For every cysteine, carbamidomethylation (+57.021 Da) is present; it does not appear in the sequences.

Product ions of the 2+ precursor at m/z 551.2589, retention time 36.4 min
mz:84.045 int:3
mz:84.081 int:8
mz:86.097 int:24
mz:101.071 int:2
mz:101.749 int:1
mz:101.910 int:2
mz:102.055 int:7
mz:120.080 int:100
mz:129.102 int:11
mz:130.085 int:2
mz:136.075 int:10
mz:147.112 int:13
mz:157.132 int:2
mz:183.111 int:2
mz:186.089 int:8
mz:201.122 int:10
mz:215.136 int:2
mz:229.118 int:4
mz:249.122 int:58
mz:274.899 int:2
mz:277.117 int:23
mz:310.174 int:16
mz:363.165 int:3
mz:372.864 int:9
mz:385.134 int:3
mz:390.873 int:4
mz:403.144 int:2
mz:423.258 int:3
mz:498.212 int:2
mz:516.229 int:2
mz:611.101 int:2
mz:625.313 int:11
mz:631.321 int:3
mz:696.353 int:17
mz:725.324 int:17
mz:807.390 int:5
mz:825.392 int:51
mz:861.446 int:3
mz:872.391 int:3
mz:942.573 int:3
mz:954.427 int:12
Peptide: FEEASDLYK
How sure: firm
Alternative assignments: none close
Chemical formula: C50H72N10O18 | Monoisotopic mass: 1100.5026 Da | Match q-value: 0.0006 | Organism: Paramecium tetraurelia | Measured neutral mass: 1100.503 Da | Order taken from the database: S5-D6
Peak annotations: 84.045 immonium E-H2O, 84.081 immonium K-NH3, 86.097 immonium L/I, 102.055 immonium E, 120.080 immonium F, 129.102 y1-H2O, 130.085 y1-NH3, 136.075 immonium Y, 147.112 y1, 201.122 internal DL-CO, 229.118 internal DL, 249.122 a2, 277.117 b2, 310.174 y2, 403.144 internal EASD, 423.258 y3, 625.313 y5, 696.353 y6, 807.390 y7-H2O, 825.392 y7, 954.427 y8

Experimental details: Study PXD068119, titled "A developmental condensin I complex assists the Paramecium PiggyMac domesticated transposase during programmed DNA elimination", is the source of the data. The material is from Paramecium tetraurelia. The digesting enzyme was trypsin. Mass spectrometer: timsTOF Pro 2.